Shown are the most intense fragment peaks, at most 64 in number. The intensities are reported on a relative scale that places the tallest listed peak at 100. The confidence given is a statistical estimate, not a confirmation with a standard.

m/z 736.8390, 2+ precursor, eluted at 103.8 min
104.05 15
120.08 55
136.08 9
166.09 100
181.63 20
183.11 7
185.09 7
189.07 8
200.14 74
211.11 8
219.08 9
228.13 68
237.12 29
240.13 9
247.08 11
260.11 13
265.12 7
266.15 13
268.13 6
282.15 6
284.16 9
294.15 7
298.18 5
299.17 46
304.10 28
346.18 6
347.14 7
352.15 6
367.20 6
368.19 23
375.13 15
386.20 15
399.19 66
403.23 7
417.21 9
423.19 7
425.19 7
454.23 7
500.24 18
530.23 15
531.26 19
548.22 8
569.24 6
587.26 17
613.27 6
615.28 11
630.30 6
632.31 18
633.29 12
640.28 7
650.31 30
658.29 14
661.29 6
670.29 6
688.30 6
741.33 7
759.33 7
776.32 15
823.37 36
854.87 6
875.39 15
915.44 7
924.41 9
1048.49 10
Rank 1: NLASYTPSVDMGAF
Confidence: 99%
Mods: none; Chemical formula: C65H97N15O22S; Mass error: -1.3 ppm; Intensity explained: 76%; Taxon: Arabidopsis thaliana; Precursor neutral mass: 1471.663 Da; Peptide ends: one end was not made by the enzyme
Fragment annotation:
m/z 104.05: imm. M
m/z 120.08: imm. F
m/z 136.08: imm. Y
m/z 166.09: y1+
m/z 185.09: int PS
m/z 189.07: int MG
m/z 200.14: a2+
m/z 211.11: b2-NH3+
m/z 219.08: int DM-CO
m/z 228.13: b2+
m/z 237.12: y2+
m/z 247.08: int DM
m/z 260.11: int MGA
m/z 265.12: int YT
m/z 266.15: int PSV-H2O
m/z 282.15: b3-NH3+
m/z 284.16: int PSV
m/z 294.15: y3+
m/z 299.17: b3+
m/z 304.10: int DMG
m/z 352.15: int SYT
m/z 368.19: b4-H2O+
m/z 375.13: int DMGA
m/z 386.20: b4+
m/z 399.19: int PSVD
m/z 423.19: int ASYT
m/z 425.19: y4+
m/z 530.23: int PSVDM
m/z 531.26: b5-H2O+
m/z 632.31: b6-H2O+
m/z 633.29: b6-NH3+
m/z 650.31: b6+
m/z 823.37: y8+
m/z 924.41: y9+
m/z 1048.49: b10+

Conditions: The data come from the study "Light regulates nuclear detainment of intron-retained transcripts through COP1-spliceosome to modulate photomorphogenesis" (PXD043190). Organism: Arabidopsis thaliana. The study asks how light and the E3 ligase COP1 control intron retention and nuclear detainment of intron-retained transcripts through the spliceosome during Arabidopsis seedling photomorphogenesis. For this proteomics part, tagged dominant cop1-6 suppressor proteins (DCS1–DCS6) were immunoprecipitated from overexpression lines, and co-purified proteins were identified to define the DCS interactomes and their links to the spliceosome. Sample conditions: genotype: DCS1 overexpression (YFP tag); treatment: immunoprecipitation bait DCS1 (YFP tag). The enzyme used for digestion was trypsin. Mass spectrometer Orbitrap Fusion, fragmentation HCD.